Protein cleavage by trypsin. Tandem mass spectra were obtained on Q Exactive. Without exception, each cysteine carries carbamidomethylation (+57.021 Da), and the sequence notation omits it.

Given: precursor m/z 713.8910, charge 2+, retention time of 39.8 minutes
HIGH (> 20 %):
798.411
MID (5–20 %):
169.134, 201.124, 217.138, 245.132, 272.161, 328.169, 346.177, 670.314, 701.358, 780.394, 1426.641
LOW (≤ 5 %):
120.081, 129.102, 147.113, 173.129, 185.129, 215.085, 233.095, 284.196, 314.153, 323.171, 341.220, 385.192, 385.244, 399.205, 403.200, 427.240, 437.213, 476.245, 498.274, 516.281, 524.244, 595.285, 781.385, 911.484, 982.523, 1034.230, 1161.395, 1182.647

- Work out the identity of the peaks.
  y1 147.11, y5 476.25, y7 701.36, y8 798.41, y9 911.48, y10 982.52, y12 1182.65, b2 245.13, b3 346.18, b5 516.28, y1-H2O 129.10, y8-H2O 780.39, y8-NH3 781.39, b3-H2O 328.17, b4-H2O 427.24, b5-H2O 498.27, a2 217.14, TV-CO internal 173.13, AI internal 185.13, TV internal 201.12, MT-H2O internal 215.09, MT internal 233.10, TVA internal 272.16, VAI internal 284.20, PPQ internal 323.17, TVAI internal 385.24, MTVA internal 403.20, PPQN internal 437.21, PPQNS internal 524.24, PPQNSA internal 595.29

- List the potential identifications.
  LMTVAIPPQNSAGK (almost certain, 99%)